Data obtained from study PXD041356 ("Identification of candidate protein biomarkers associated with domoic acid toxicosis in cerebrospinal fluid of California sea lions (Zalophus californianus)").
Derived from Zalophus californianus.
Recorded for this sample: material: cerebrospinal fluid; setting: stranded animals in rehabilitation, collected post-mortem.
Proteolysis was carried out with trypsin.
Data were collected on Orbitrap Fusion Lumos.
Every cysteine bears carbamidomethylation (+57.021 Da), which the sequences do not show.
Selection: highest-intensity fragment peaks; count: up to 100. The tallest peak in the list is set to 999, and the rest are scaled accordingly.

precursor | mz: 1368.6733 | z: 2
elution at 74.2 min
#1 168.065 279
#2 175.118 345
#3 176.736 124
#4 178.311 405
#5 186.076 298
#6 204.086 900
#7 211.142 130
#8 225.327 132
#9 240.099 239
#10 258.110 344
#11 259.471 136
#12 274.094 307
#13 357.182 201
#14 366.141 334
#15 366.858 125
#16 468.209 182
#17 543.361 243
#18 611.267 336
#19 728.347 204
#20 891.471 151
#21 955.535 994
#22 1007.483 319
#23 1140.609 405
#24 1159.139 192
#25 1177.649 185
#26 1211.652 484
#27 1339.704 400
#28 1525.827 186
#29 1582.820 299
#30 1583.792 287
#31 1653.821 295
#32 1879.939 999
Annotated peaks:
* 175.12 = y1
* 240.10 = EQ-H2O internal
* 258.11 = EQ internal
* 543.36 = y5
* 611.27 = b5-H2O
* 728.35 = b6
* 955.54 = y8
* 1140.61 = y10
* 1211.65 = y11
* 1339.70 = y12
* 1582.82 = y14
* 1653.82 = y15
* 1879.94 = y17
Top candidate: ELEQEVEPEAGWQAGQPWELALAR
Assignment confidence: 90%
Modifications: none | Elemental formula: C122H182N32O40 | Monoisotopic mass: 2735.3191 Da | Mass error: +4.7 ppm | Intensity explained: 53% | Backbone bonds with an ion: 10 of 23 | Species: Zalophus californianus | Stretches of unproven order: E1-V6, P8-E9, G11-W12, G15-Q16, P17-E19, L20-A23